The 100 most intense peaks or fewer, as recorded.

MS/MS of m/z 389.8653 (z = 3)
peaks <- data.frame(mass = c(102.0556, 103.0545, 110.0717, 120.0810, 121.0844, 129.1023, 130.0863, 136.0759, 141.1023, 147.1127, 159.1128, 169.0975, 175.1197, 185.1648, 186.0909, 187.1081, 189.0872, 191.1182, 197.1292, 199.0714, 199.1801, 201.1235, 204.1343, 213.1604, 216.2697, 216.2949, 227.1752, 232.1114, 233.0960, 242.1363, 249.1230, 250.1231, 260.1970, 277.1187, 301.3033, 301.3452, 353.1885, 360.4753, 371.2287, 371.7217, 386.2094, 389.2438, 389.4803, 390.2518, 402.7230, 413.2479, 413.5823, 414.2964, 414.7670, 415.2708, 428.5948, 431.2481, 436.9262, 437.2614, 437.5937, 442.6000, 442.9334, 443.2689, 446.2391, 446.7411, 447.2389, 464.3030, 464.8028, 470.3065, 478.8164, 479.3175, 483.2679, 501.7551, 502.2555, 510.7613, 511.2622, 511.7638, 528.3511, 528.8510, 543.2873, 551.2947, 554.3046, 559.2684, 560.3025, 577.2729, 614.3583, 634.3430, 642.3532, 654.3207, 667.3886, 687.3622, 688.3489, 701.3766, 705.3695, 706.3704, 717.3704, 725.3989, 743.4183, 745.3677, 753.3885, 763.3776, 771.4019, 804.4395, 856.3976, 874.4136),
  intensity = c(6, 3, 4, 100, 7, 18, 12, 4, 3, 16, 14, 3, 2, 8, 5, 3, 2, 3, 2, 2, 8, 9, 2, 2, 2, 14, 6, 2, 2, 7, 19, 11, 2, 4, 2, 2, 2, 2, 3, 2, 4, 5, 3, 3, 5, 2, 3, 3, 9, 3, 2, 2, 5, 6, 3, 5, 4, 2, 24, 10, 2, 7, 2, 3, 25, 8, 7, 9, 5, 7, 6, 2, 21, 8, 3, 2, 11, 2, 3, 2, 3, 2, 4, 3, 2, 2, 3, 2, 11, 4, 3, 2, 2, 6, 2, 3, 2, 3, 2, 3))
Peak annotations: 102.0556 (imm E), 120.0810 (imm F), 121.0844 (imm F iso1), 129.1023 (y1-H2O), 130.0863 (y1-NH3), 147.1127 (y1), 159.1128 (internal SV-CO), 169.0975 (internal SV-H2O), 187.1081 (internal SV), 232.1114 (y2-H2O), 233.0960 (y2-NH3), 249.1230 (a2), 250.1231 (y2), 277.1187 (b2), 353.1885 (y6++), 402.7230 (y7++), 446.2391 (y8++), 446.7411 (y8++ iso1), 447.2389 (y8++ iso2), 501.7551 (y9-H2O++), 502.2555 (y9-H2O++ iso1), 510.7613 (y9++), 511.2622 (y9++ iso1), 511.7638 (y9++ iso2), 687.3622 (y6-H2O), 688.3489 (y6-NH3), 705.3695 (y6), 706.3704 (y6 iso1), 804.4395 (y7)
Proposed peptides: {"FESVAREVCK": "confident"}
Theoretical neutral mass: 1166.5754 Da | Cleavages seen: 6 of 9 | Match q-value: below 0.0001 | From protein: Golgi apparatus protein 1 (Glg1, Q61543) | Position in protein: 168-177 | Protein's organism: Mus musculus | Measured neutral mass: 1166.574 Da

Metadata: Organism of origin: Mus musculus. Digested with trypsin. The peptide ions were fragmented by HCD; the mass spectrometer was Q Exactive HF.